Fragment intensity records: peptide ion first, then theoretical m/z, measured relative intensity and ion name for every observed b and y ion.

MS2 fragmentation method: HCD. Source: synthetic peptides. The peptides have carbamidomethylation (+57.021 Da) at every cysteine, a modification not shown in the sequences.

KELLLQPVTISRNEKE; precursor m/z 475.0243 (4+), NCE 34
148.060 21 y_1
258.145 20 b_2
276.155 11 y_2
299.202 4 b_5++
363.231 3 b_6++
371.229 33 b_3
381.691 4 y_6++
391.547 27 y_10+++
405.198 1 y_3
438.233 7 y_7++
484.313 100 b_4
488.757 49 y_8++
538.291 20 y_9++
586.817 95 y_10++
590.332 2 y_15+++
597.397 61 b_5
675.342 4 y_5
725.456 8 b_6
762.374 22 y_6
875.458 12 y_7
976.506 39 y_8
1075.574 8 y_9

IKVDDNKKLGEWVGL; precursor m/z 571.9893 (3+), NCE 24
132.102 10 y_1
189.123 24 y_2
242.186 5 b_2
288.192 2 y_3
527.816 1 b_9++
572.330 100 y_10++
620.848 3 b_11++
687.357 2 y_12++
713.888 15 b_12++
736.891 20 y_13++
763.422 36 b_13++
791.933 15 b_14++
800.938 7 y_14++
813.446 1 b_7

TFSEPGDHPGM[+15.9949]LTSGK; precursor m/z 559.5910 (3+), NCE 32
147.113 5 y_1
204.134 6 y_2
249.123 21 b_2
291.166 7 y_3
336.155 4 b_3
392.214 4 y_4
403.707 5 y_8++
472.237 5 y_9++
505.298 1 y_5
558.261 3 y_11++
606.788 100 y_12++
671.309 2 y_13++
709.355 3 y_7
714.825 29 y_14++
806.408 19 y_8
943.467 3 y_9
1115.515 2 y_11
1212.568 4 y_12

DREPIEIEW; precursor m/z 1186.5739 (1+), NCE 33
205.097 4 y_1
272.135 18 b_2
334.140 5 y_2
401.178 40 b_3
611.315 5 b_5
740.357 47 b_6
786.403 11 y_6
853.441 8 b_7
982.484 34 b_8
1071.547 100 y_8

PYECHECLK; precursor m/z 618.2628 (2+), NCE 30
147.113 25 y_1
260.197 11 y_2
261.123 48 b_2
390.166 21 b_3
408.653 6 b_6++
420.228 25 y_3
423.683 9 y_6++
488.205 12 y_7++
488.668 26 b_7++
545.210 4 b_8++
549.270 20 y_4
550.197 7 b_4
569.736 68 y_8++
686.329 27 y_5
816.298 16 b_6
846.360 47 y_6
975.402 100 y_7
1089.413 13 b_8
1138.466 63 y_8

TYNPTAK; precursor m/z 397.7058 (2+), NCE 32
147.113 39 y_1
218.150 39 y_2
265.118 25 b_2
319.198 22 y_3
416.250 100 y_4
530.293 81 y_5
693.357 25 y_6

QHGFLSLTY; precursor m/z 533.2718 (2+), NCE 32
182.081 100 y_1
266.125 12 b_2
283.129 70 y_2
323.146 5 b_3
470.215 8 b_4
583.299 18 b_5
670.331 26 b_6
783.415 28 b_7
884.462 7 b_8

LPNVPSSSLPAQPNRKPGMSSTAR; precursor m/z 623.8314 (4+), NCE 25
211.144 2 b_2
325.187 5 b_3
424.255 21 b_4
533.279 19 y_15+++
651.341 19 y_12++
690.357 100 y_20+++
715.370 2 y_13++
723.380 5 y_21+++
750.889 2 y_14++
761.394 5 y_22+++
782.404 5 b_8
799.415 24 y_15++
895.488 5 b_9
1035.031 2 y_20++

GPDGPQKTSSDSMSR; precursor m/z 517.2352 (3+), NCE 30
155.081 36 b_2
175.119 12 y_1
262.151 12 y_2
270.108 37 b_3
327.130 15 b_4
391.196 2 b_8++
393.191 10 y_3
480.223 54 y_4
499.732 14 y_9++
535.741 7 b_11++
552.241 8 b_6
595.250 42 y_5
612.288 45 y_11++
640.799 88 y_12++
682.282 50 y_6
698.312 100 y_13++
769.315 46 y_7
868.416 3 b_9
870.362 45 y_8
998.457 16 y_9
1126.516 2 y_10

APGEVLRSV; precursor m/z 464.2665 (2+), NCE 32
118.086 2 y_1
169.097 10 b_2
205.118 2 y_2
226.119 2 b_3
355.161 2 b_4
361.219 6 y_3
428.748 70 y_8++
474.303 19 y_4
573.372 24 y_5
702.414 18 y_6
759.436 100 y_7
856.489 10 y_8